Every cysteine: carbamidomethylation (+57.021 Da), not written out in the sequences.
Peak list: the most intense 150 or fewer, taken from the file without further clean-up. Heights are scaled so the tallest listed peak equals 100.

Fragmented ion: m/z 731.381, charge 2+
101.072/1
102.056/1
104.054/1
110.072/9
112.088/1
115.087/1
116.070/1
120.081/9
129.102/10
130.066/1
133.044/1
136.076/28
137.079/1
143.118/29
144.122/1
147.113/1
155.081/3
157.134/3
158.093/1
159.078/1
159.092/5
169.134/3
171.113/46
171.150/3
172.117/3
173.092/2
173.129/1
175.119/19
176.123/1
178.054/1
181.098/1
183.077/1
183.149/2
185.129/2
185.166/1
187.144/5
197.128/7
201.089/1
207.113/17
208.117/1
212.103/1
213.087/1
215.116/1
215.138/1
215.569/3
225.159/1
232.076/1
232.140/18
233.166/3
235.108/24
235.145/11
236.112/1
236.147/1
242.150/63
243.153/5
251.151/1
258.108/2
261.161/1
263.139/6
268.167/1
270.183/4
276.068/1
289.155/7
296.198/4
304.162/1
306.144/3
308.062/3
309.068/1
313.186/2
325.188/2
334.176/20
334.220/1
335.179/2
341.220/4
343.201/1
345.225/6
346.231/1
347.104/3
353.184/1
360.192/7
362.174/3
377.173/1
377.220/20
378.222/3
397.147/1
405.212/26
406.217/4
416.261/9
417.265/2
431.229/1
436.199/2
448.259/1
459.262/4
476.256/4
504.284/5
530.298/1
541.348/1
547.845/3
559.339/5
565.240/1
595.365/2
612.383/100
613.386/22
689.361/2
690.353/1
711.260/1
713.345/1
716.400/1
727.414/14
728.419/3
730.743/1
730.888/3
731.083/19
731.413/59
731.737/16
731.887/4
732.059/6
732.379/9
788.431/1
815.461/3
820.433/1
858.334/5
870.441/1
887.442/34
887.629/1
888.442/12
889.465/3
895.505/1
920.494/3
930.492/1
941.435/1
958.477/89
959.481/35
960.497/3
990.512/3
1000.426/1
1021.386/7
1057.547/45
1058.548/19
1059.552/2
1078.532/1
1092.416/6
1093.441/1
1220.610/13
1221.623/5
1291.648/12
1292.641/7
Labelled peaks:
y1: 175.12
y2: 232.14
y3: 345.23
y4: 416.26
y6: 612.38
y7: 727.41
y8: 887.44
y9: 958.48
y10: 1057.55
y11: 1220.61
y12: 1291.65
b2: 171.11
b3: 242.15
b4: 405.21
b5: 504.28
y1-NH3: 158.09
y2-NH3: 215.12
a2: 143.12
a4: 377.22
internal AL-CO: 157.13
internal PV-CO: 169.13
internal AL: 185.13
internal PV: 197.13
internal AY-CO: 207.11
internal DP: 213.09
internal AC: 232.08
internal AY: 235.11
internal YV-CO: 235.15
internal YV: 263.14
internal PVA: 268.17
internal CD: 276.07
internal VAY: 334.18
internal VALG: 341.22
internal ACD: 347.10
imm. R-NH3: 112.09
imm. C(cam): 133.04
imm. Y: 136.08
imm. Y isotope: 137.08
a2 isotope: 144.12
b2 isotope: 172.12
y1 isotope: 176.12
internal AY-CO isotope: 208.12
internal AY isotope: 236.11
internal YV-CO isotope: 236.15
b3 isotope: 243.15
internal VAY isotope: 335.18
y3 isotope: 346.23
a4 isotope: 378.22
b4 isotope: 406.22
y4 isotope: 417.27
y6 isotope: 613.39
y7 isotope: 728.42
y8 isotope: 888.44
y9 isotope: 959.48
y10 isotope: 1058.55
y10 2nd isotope: 1059.55
y11 isotope: 1221.62
y12 isotope: 1292.64
Leading candidate: AVAYVACDPVALGR (99%)
Modified residues: only the fixed ones
Formula: C64H104N18O19S
Matched intensity: 73%
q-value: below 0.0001
Taxon: Frankia alni
Order not fixed by the main ion series: A1-V2, P9-V10
Apparently also in the isolation window: EAGLAYFCDCTR (2+), giving b2 201.09, b3 258.11, y3 436.20, y5 711.26, y7 1021.39

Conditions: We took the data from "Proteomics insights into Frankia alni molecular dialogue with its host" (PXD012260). Taxonomy: Frankia alni ACN14a. Sample details: strain: ACN14a. The enzyme used for digestion was trypsin. The peptides were measured on Q Exactive.